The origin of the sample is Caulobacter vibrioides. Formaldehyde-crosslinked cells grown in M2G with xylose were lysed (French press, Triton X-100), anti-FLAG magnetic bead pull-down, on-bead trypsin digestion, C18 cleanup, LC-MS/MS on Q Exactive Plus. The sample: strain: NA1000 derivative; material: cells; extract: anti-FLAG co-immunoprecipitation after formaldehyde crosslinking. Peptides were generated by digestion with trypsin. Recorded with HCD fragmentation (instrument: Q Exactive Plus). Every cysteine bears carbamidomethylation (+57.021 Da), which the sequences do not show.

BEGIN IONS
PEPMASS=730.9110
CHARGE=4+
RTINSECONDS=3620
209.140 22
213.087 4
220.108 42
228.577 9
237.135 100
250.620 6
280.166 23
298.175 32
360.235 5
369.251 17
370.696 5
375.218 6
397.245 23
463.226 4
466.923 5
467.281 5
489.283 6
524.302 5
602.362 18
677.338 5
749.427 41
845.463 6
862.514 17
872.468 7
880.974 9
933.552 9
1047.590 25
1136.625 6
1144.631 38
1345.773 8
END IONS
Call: VHPSLVPLDHPLAQAGGALNALFIEGKR
Conf.: 0.90
Not ruled out: none found
Formula: C133H214N38O36
Calculated monoisotopic mass: 2919.6083 Da
Error: +2.3 ppm
Explained intensity: 79%
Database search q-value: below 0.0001
Source protein: Homoserine dehydrogenase (CCNA_01447, A0A0H3C7Y3)
Position in protein: 264-291
Neutral mass: 2919.615 Da
Fragment annotation: 360.235 [y(3)] | 489.283 [y(4)] | 602.362 [y(5)] | 749.427 [y(6)] | 375.218 [y(6)^2] | 862.514 [y(7)] | 933.552 [y(8)] | 467.281 [y(8)^2] | 1047.590 [y(9)] | 524.302 [y(9)^2] | 1345.773 [y(13)] | 1144.631 [y(22)^2] | 237.135 [b(2)] | 845.463 [b(17)^2] | 880.974 [b(18)^2] | 872.468 [b(18)-NH3^2] | 209.140 [a(2)] | 280.166 [int(PSL-H2O)] | 298.175 [int(PSL)] | 397.245 [int(PSLV)]